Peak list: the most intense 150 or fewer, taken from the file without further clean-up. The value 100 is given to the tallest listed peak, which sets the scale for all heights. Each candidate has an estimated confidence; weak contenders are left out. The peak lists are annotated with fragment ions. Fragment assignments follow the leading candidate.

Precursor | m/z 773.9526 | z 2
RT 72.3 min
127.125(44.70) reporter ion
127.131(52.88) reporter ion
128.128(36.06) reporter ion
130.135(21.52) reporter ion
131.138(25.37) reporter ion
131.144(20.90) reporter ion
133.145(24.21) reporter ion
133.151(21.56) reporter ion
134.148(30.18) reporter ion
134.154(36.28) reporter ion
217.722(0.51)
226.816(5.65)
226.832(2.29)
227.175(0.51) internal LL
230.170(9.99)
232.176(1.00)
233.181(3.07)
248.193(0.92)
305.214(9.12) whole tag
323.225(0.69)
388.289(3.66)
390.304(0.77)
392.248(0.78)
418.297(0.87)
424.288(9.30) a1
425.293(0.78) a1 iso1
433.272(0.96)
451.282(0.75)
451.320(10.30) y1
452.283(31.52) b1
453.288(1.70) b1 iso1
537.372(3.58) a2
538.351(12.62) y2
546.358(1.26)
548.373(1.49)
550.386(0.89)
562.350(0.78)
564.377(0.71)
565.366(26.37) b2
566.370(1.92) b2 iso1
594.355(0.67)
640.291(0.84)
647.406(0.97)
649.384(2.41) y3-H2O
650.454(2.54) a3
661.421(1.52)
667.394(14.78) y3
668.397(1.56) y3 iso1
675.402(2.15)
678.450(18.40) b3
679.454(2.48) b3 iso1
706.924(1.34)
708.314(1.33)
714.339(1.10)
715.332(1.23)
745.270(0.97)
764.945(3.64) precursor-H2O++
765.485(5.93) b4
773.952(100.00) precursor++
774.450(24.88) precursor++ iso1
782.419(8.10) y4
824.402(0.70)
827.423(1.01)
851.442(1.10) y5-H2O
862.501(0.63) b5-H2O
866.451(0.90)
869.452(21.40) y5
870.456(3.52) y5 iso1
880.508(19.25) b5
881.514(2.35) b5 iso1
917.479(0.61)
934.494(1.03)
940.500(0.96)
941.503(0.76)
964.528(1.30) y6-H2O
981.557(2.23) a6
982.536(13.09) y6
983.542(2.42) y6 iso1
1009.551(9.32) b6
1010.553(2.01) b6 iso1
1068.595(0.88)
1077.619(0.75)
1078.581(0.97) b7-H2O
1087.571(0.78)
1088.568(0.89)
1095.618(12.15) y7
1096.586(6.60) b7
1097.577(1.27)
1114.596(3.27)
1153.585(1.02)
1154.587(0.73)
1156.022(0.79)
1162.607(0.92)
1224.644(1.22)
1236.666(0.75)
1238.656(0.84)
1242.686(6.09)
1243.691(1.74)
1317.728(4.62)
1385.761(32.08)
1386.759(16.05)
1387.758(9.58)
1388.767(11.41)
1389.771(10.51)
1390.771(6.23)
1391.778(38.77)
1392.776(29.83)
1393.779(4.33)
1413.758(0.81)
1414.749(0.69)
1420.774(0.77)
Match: [+304.2071]-FLLSDESK[+304.2071]
Estimated probability: 0.99
PTMs: a TMTpro tag on the N-terminus and a TMTpro tag on K8
Formula: C58[13C]14H117N11[15N]4O21
Error: +0.4 ppm
Cleavages seen: 7 of 7
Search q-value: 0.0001
Neutral mass: 1545.891 Da
Order taken from the database: none

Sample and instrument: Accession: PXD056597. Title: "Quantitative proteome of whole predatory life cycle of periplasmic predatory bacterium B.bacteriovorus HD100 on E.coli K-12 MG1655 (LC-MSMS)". Source species: Bdellovibrio bacteriovorus HD100. Sample conditions: strain: HD100 and K-12 MG1655; material: cell pellet; genotype: wild type; medium: Ca/HEPES buffer. The digest was prepared with trypsin. Analysis was carried out on Orbitrap Fusion Lumos.